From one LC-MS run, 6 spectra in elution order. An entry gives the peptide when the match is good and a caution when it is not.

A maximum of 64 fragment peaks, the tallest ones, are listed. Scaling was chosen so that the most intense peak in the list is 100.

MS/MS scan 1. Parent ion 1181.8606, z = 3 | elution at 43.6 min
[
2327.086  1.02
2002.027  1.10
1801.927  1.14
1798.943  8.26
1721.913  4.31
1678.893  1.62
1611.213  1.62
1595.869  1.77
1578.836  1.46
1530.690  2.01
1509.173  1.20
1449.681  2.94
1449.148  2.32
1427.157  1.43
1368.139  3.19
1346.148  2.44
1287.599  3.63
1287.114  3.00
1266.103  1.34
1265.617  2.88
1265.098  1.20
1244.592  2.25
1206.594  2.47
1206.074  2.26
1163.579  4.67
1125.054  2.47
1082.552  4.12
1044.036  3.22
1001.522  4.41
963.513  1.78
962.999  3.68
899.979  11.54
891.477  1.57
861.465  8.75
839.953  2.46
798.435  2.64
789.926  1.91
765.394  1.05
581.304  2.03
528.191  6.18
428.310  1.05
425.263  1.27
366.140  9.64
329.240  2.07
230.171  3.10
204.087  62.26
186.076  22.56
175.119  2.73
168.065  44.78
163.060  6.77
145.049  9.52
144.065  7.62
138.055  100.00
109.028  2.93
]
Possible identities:
1. [+229.1629]-VVN[+1946.6873]STTGPGEHLR as its M+1 isotope (90%)
Measured neutral mass: 3542.560 Da (M+1 peak)
Peaks accounted for:
[
2327.086  1.02 [none]
2002.027  1.10 [Y2]
1801.927  1.14 [none]
1798.943  8.26 [Y1]
1721.913  4.31 [none]
1678.893  1.62 [none]
1611.213  1.62 [none]
1595.869  1.77 [Y0]
1578.836  1.46 [none]
1530.690  2.01 [none]
1509.173  1.20 [none]
1449.681  2.94 [none]
1449.148  2.32 [none]
1427.157  1.43 [none]
1368.139  3.19 [none]
1346.148  2.44 [none]
1287.599  3.63 [none]
1287.114  3.00 [none]
1266.103  1.34 [none]
1265.617  2.88 [none]
1265.098  1.20 [none]
1244.592  2.25 [Y5++]
1206.594  2.47 [none]
1206.074  2.26 [none]
1163.579  4.67 [Y4++]
1125.054  2.47 [none]
1082.552  4.12 [Y3++]
1044.036  3.22 [none]
1001.522  4.41 [Y2++]
963.513  1.78 [none]
962.999  3.68 [none]
899.979  11.54 [Y1++]
891.477  1.57 [none]
861.465  8.75 [none]
839.953  2.46 [none]
798.435  2.64 [Y0++]
789.926  1.91 [none]
765.394  1.05 [y7]
581.304  2.03 [none]
528.191  6.18 [Hex2HexNAc]
428.310  1.05 [b2]
425.263  1.27 [y3]
366.140  9.64 [HexHexNAc]
329.240  2.07 [b1]
230.171  3.10 [whole tag]
204.087  62.26 [HexNAc]
186.076  22.56 [HexNAc-H2O]
175.119  2.73 [y1]
168.065  44.78 [HexNAc-2H2O]
163.060  6.77 [none]
145.049  9.52 [none]
144.065  7.62 [HexNAc fragment]
138.055  100.00 [HexNAc fragment]
109.028  2.93 [none]
]

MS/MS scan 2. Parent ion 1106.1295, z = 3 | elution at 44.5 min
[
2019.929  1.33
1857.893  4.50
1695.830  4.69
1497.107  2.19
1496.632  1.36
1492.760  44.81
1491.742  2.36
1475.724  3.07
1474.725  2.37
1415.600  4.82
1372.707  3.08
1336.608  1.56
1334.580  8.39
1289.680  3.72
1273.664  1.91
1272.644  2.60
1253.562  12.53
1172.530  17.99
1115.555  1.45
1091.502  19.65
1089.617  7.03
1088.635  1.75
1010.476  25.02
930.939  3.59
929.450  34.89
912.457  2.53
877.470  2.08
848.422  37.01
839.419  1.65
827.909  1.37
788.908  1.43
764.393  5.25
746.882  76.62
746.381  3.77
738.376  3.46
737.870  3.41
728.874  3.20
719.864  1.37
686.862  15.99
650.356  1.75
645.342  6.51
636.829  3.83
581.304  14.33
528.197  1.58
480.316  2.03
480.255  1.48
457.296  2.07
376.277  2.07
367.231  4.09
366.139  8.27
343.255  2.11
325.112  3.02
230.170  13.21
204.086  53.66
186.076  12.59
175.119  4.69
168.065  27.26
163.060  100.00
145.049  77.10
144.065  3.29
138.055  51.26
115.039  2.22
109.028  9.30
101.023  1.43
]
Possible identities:
1. [+229.1629]-HLN[+2026.6870]DTFSAR (90%)
Measured neutral mass: 3315.367 Da
Peaks accounted for:
[
2019.929  1.33 [Y4]
1857.893  4.50 [Y3]
1695.830  4.69 [Y2]
1497.107  2.19 [none]
1496.632  1.36 [none]
1492.760  44.81 [Y1]
1491.742  2.36 [none]
1475.724  3.07 [none]
1474.725  2.37 [none]
1415.600  4.82 [none]
1372.707  3.08 [none]
1336.608  1.56 [none]
1334.580  8.39 [none]
1289.680  3.72 [Y0]
1273.664  1.91 [none]
1272.644  2.60 [none]
1253.562  12.53 [none]
1172.530  17.99 [none]
1115.555  1.45 [b8]
1091.502  19.65 [Y5++]
1089.617  7.03 [none]
1088.635  1.75 [none]
1010.476  25.02 [Y4++]
930.939  3.59 [none]
929.450  34.89 [Y3++]
912.457  2.53 [none]
877.470  2.08 [none]
848.422  37.01 [Y2++]
839.419  1.65 [none]
827.909  1.37 [none]
788.908  1.43 [none]
764.393  5.25 [none]
746.882  76.62 [Y1++]
746.381  3.77 [none]
738.376  3.46 [none]
737.870  3.41 [none]
728.874  3.20 [none]
719.864  1.37 [none]
686.862  15.99 [none]
650.356  1.75 [none]
645.342  6.51 [Y0++]
636.829  3.83 [none]
581.304  14.33 [y5]
528.197  1.58 [Hex2HexNAc]
480.316  2.03 [b2]
480.255  1.48 [y4]
457.296  2.07 [none]
376.277  2.07 [none]
367.231  4.09 [b1]
366.139  8.27 [HexHexNAc]
343.255  2.11 [none]
325.112  3.02 [none]
230.170  13.21 [whole tag]
204.086  53.66 [HexNAc]
186.076  12.59 [HexNAc-H2O]
175.119  4.69 [y1]
168.065  27.26 [HexNAc-2H2O]
163.060  100.00 [none]
145.049  77.10 [none]
144.065  3.29 [HexNAc fragment]
138.055  51.26 [HexNAc fragment]
115.039  2.22 [none]
109.028  9.30 [none]
101.023  1.43 [none]
]

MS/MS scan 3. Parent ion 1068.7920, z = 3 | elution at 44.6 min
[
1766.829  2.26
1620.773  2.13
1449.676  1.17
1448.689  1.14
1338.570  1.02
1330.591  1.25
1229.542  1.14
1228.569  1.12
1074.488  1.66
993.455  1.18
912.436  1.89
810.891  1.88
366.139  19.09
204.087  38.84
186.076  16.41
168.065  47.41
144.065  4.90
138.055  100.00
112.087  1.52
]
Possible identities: none found
Measured neutral mass: 3203.354 Da

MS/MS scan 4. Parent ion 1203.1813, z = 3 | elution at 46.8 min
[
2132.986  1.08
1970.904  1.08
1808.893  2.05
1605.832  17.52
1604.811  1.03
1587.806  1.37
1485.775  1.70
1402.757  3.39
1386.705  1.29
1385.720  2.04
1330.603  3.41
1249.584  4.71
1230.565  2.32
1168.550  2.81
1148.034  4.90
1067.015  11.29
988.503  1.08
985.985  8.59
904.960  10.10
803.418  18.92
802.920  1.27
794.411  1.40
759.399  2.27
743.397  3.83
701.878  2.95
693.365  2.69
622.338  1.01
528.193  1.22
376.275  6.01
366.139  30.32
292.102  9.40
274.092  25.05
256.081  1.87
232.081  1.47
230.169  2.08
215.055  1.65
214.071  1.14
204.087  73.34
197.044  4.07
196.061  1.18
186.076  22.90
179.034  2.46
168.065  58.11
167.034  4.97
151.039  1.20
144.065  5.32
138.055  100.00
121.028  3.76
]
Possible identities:
1. [+229.1629]-N[+2204.7724]ATQHMDK[+229.1629] (90%)
Measured neutral mass: 3606.522 Da
Peaks accounted for:
[
2132.986  1.08 [Y4]
1970.904  1.08 [none]
1808.893  2.05 [Y2]
1605.832  17.52 [Y1]
1604.811  1.03 [none]
1587.806  1.37 [none]
1485.775  1.70 [none]
1402.757  3.39 [Y0]
1386.705  1.29 [none]
1385.720  2.04 [none]
1330.603  3.41 [none]
1249.584  4.71 [none]
1230.565  2.32 [none]
1168.550  2.81 [none]
1148.034  4.90 [Y5++]
1067.015  11.29 [Y4++]
988.503  1.08 [y6]
985.985  8.59 [Y3++]
904.960  10.10 [Y2++]
803.418  18.92 [Y1++]
802.920  1.27 [none]
794.411  1.40 [none]
759.399  2.27 [y4]
743.397  3.83 [none]
701.878  2.95 [Y0++]
693.365  2.69 [none]
622.338  1.01 [y3]
528.193  1.22 [Hex2HexNAc]
376.275  6.01 [y1]
366.139  30.32 [HexHexNAc]
292.102  9.40 [NeuAc]
274.092  25.05 [NeuAc-H2O]
256.081  1.87 [none]
232.081  1.47 [none]
230.169  2.08 [whole tag]
215.055  1.65 [none]
214.071  1.14 [none]
204.087  73.34 [HexNAc]
197.044  4.07 [none]
196.061  1.18 [none]
186.076  22.90 [HexNAc-H2O]
179.034  2.46 [none]
168.065  58.11 [HexNAc-2H2O]
167.034  4.97 [none]
151.039  1.20 [none]
144.065  5.32 [HexNAc fragment]
138.055  100.00 [HexNAc fragment]
121.028  3.76 [none]
]

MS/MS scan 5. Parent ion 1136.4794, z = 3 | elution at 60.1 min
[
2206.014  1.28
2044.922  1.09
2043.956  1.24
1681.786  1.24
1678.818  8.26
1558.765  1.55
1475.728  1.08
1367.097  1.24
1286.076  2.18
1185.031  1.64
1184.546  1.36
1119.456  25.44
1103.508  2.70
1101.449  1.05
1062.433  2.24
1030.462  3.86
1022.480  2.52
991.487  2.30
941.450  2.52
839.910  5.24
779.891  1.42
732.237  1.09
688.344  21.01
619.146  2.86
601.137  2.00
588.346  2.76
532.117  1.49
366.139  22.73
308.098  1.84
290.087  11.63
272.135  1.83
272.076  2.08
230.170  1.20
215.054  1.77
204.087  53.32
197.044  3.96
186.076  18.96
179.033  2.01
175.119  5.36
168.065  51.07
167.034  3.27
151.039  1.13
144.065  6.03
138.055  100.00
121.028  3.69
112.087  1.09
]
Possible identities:
1. [+229.1629]-EN[+1929.6719]ISDPTSPMR as its M+2 isotope (90%)
Measured neutral mass: 3406.416 Da (M+2 peak)
Peaks accounted for:
[
2206.014  1.28 [Y4]
2044.922  1.09 [none]
2043.956  1.24 [Y3]
1681.786  1.24 [none]
1678.818  8.26 [Y1]
1558.765  1.55 [none]
1475.728  1.08 [Y0]
1367.097  1.24 [none]
1286.076  2.18 [none]
1185.031  1.64 [none]
1184.546  1.36 [Y5++]
1119.456  25.44 [none]
1103.508  2.70 [Y4++]
1101.449  1.05 [none]
1062.433  2.24 [none]
1030.462  3.86 [none]
1022.480  2.52 [Y3++]
991.487  2.30 [none]
941.450  2.52 [Y2++]
839.910  5.24 [Y1++]
779.891  1.42 [none]
732.237  1.09 [none]
688.344  21.01 [y6]
619.146  2.86 [none]
601.137  2.00 [none]
588.346  2.76 [none]
532.117  1.49 [none]
366.139  22.73 [HexHexNAc]
308.098  1.84 [NeuGc]
290.087  11.63 [NeuGc-H2O]
272.135  1.83 [none]
272.076  2.08 [none]
230.170  1.20 [whole tag]
215.054  1.77 [none]
204.087  53.32 [HexNAc]
197.044  3.96 [none]
186.076  18.96 [HexNAc-H2O]
179.033  2.01 [none]
175.119  5.36 [y1]
168.065  51.07 [HexNAc-2H2O]
167.034  3.27 [none]
151.039  1.13 [none]
144.065  6.03 [HexNAc fragment]
138.055  100.00 [HexNAc fragment]
121.028  3.69 [none]
112.087  1.09 [imm R-NH3]
]

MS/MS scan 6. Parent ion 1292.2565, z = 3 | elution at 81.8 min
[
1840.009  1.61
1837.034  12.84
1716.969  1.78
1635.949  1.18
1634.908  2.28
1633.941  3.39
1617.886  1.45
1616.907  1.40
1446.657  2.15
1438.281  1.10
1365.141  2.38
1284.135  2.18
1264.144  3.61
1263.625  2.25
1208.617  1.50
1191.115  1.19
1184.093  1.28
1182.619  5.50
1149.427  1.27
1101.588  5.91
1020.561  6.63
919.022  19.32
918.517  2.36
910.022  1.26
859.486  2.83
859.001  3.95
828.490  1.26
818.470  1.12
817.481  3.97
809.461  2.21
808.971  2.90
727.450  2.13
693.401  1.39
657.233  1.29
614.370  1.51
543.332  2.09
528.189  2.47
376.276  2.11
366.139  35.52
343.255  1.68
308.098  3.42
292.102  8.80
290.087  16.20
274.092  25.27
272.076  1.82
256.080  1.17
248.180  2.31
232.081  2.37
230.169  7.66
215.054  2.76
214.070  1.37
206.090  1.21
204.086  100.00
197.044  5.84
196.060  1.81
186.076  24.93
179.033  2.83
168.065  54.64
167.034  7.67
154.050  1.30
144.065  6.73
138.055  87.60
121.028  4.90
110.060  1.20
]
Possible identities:
1. [+229.1629]-LAEALTTSQNK[+229.1629] plus an N-glycan near 2239 Da; its composition is open, taking the precursor as the M+2 isotope peak (90%)
Measured neutral mass: 3873.748 Da
Peaks accounted for:
[
1840.009  1.61 [none]
1837.034  12.84 [Y1]
1716.969  1.78 [none]
1635.949  1.18 [none]
1634.908  2.28 [none]
1633.941  3.39 [Y0]
1617.886  1.45 [none]
1616.907  1.40 [none]
1446.657  2.15 [none]
1438.281  1.10 [none]
1365.141  2.38 [none]
1284.135  2.18 [none]
1264.144  3.61 [none]
1263.625  2.25 [Y5++]
1208.617  1.50 [none]
1191.115  1.19 [none]
1184.093  1.28 [none]
1182.619  5.50 [Y4++]
1149.427  1.27 [none]
1101.588  5.91 [Y3++]
1020.561  6.63 [Y2++]
919.022  19.32 [Y1++]
918.517  2.36 [none]
910.022  1.26 [none]
859.486  2.83 [none]
859.001  3.95 [none]
828.490  1.26 [b6]
818.470  1.12 [none]
817.481  3.97 [Y0++]
809.461  2.21 [none]
808.971  2.90 [none]
727.450  2.13 [b5]
693.401  1.39 [none]
657.233  1.29 [none]
614.370  1.51 [b4]
543.332  2.09 [b3]
528.189  2.47 [Hex2HexNAc]
376.276  2.11 [y1]
366.139  35.52 [HexHexNAc]
343.255  1.68 [b1]
308.098  3.42 [none]
292.102  8.80 [none]
290.087  16.20 [none]
274.092  25.27 [none]
272.076  1.82 [none]
256.080  1.17 [none]
248.180  2.31 [none]
232.081  2.37 [none]
230.169  7.66 [whole tag]
215.054  2.76 [none]
214.070  1.37 [none]
206.090  1.21 [none]
204.086  100.00 [HexNAc]
197.044  5.84 [none]
196.060  1.81 [none]
186.076  24.93 [HexNAc-H2O]
179.033  2.83 [none]
168.065  54.64 [HexNAc-2H2O]
167.034  7.67 [none]
154.050  1.30 [none]
144.065  6.73 [HexNAc fragment]
138.055  87.60 [HexNAc fragment]
121.028  4.90 [none]
110.060  1.20 [none]
]

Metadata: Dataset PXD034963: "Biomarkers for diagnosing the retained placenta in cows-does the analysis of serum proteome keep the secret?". The sample material stems from Bos taurus. Sample details: material: serum; time: 12-24 h after calving; mixed groups: retained placenta and physiologic puerperium samples plus pooled internal standard. Digestion protease: trypsin. The peptides were measured on Q Exactive.